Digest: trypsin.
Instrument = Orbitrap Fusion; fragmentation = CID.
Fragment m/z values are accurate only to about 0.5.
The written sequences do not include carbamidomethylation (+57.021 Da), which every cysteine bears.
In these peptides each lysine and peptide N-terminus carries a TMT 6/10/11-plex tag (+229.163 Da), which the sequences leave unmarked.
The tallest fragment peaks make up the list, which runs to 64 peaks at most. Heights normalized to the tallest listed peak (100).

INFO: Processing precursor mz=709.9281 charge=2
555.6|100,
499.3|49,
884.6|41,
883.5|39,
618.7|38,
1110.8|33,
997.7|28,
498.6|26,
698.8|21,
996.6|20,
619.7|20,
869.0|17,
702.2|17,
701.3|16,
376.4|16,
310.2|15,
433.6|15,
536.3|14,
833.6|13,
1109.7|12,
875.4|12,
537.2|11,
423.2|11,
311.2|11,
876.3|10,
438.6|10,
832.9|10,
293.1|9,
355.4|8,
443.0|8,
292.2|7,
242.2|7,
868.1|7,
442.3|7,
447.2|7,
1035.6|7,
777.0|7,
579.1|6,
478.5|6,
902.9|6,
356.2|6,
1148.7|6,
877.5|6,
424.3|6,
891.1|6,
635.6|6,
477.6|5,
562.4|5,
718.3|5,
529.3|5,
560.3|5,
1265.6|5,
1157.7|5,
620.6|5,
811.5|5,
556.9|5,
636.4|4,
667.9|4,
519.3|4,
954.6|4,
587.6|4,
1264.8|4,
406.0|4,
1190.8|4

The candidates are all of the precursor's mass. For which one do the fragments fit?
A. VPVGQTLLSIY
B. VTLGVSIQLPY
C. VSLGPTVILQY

C (VSLGPTVILQY).

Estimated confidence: 99%
Interpreted peaks: y2 310.2 | y3 423.2 | y4 536.3 | y5 635.6 | y7 833.6 | b3 529.3 | b7 883.5 | b8 996.6 | b9 1109.7 | y2-H2O 292.2 | y2-NH3 293.1 | y4-NH3 519.3